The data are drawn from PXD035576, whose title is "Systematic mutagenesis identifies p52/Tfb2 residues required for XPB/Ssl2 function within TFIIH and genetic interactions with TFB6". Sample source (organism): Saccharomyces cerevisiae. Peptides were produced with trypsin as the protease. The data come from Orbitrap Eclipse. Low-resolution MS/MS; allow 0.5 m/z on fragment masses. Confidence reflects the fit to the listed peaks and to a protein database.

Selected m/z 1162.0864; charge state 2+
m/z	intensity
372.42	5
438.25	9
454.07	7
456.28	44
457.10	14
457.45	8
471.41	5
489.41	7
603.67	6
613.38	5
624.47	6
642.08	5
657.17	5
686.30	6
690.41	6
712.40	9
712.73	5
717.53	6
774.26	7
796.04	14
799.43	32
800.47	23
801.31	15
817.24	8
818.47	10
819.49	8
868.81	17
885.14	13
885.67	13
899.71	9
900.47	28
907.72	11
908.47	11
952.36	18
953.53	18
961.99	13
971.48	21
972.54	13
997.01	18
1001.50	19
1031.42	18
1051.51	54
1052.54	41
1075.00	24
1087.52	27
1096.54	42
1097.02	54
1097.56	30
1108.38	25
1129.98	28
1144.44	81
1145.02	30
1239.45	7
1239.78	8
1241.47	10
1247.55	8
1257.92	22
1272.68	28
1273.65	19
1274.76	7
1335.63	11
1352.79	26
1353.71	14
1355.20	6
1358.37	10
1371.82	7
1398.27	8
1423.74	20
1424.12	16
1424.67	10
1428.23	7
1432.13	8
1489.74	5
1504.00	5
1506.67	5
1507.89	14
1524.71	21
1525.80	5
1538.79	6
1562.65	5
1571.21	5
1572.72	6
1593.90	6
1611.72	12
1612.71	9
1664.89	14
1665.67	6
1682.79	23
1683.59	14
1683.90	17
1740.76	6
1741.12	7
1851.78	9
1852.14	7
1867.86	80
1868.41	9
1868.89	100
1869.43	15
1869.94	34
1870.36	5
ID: GTLEGHNGWVTSLATSAGQPNLL [0.99]
Chemical formula: C101H159N29O34
Calculated monoisotopic mass: 2322.1604 Da
Precursor mass error: -0.9 ppm
Protein: Small ribosomal subunit protein RACK1 (ASC1, P38011)
Protein positions: 11-33
Precursor neutral mass: 2322.158 Da
Cleavage: one end was not made by the enzyme
Ions assigned:
y4-18	438.25
y4	456.28
y4 isotope	457.10
y6-17	624.47
y7	712.40
y8	799.43
y9	900.47
b9	952.36
y10-18	953.53
y19^2	961.99
y10	971.48
y10 isotope	972.54
b10	1051.51
b10 isotope	1052.54
b22^2	1097.02
b12	1239.45
y13	1272.68
y13 isotope	1273.65
b13-17	1335.63
b13	1352.79
y14	1371.82
b14	1423.74
b15-18	1506.67
b15	1524.71
b15 isotope	1525.80
b16-18	1593.90
b16	1611.72
b16 isotope	1612.71
b17-18	1664.89
b17	1682.79
b19	1867.86